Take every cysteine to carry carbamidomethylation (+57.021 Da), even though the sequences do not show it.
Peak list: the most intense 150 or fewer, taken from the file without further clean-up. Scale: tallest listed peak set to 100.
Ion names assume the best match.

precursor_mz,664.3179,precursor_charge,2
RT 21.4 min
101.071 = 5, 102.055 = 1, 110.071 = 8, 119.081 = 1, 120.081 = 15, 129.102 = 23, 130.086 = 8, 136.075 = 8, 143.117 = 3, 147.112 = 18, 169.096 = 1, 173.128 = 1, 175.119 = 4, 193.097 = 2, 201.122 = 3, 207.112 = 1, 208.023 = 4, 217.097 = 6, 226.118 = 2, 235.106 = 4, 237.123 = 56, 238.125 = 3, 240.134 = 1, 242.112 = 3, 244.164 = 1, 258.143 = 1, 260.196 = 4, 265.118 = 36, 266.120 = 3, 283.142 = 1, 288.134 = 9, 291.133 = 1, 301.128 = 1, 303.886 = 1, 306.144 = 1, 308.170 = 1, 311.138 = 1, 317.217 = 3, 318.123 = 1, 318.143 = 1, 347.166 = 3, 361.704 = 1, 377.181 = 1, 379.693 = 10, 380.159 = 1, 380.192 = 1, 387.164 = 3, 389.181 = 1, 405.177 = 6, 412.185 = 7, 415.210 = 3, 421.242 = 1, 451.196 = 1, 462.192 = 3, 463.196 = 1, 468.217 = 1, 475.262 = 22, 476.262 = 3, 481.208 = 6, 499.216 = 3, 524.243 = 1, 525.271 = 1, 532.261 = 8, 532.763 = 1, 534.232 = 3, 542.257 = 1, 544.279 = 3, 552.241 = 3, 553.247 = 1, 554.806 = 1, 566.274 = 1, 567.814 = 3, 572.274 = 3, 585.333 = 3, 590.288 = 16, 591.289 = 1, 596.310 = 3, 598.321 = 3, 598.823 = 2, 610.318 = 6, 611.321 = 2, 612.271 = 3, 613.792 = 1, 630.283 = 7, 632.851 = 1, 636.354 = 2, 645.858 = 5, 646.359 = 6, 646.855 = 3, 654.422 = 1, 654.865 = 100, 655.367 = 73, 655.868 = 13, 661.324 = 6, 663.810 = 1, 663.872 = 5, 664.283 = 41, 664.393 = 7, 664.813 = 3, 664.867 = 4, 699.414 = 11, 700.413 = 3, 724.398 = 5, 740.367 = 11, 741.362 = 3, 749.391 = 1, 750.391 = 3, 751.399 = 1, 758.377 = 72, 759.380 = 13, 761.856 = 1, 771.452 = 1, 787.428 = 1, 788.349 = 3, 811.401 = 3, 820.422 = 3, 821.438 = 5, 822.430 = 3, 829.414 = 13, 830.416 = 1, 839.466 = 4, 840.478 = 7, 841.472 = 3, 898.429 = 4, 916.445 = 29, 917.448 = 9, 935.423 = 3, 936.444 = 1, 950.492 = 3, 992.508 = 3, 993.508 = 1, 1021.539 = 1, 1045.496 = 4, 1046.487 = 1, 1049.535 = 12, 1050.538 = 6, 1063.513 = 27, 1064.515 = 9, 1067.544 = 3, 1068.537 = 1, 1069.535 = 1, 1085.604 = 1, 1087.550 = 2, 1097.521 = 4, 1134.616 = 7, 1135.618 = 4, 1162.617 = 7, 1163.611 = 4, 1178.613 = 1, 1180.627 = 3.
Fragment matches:
ion	m/z
y7+	758.377
a2+	237.123
b2+	265.118
y9+	916.445
y10+	1063.513
y1-H2O+	129.102
y4+	475.262
y1+	147.112
y5+	590.288
Imm-F	120.081
y7+ isotope	759.380
y8+	829.414
y7-H2O+	740.367
y7++	379.693
y10+ isotope	1064.515
y9+ isotope	917.448
FSA-H2O internal	288.134
y10++	532.261
y1-NH3+	130.086
Imm-Y	136.075
b3+	412.185
y6+	661.324
FS-H2O internal	217.097
b4-H2O+	481.208
y9-H2O+	898.429
FS internal	235.106
y10-H2O+	1045.496
y8++	415.210
y5-H2O+	572.274
a2+ isotope	238.125
b5-H2O+	552.241
PAN[Deamidated]GRD internal	612.271
b2+ isotope	266.120
y4+ isotope	476.262
y8-H2O+	811.401
b4+	499.216
FSA internal	306.144
YF-CO internal	283.142
FS-CO internal	207.112
y10++ isotope	532.763
y11++	613.792
YF internal	311.138
y7++ isotope	380.192
y8+ isotope	830.416
APA internal	240.134
AP internal	169.096
b5-H2O+ isotope	553.247
y5+ isotope	591.289
Call: TYFSAPAN[Deamidated]GRDK - very high, 99%
Modifications: deamidation on N8 | Chemical formula: C58H86N16O20 | Monoisotopic mass: 1326.6204 Da | Cleavages seen: 9 of 11 | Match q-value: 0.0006

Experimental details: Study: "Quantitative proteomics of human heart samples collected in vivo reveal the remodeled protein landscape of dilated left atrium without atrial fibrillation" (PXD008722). The sample was sourced from Homo sapiens. Enzyme: trypsin. Peptides were fragmented with HCD and the spectra were recorded on Q Exactive.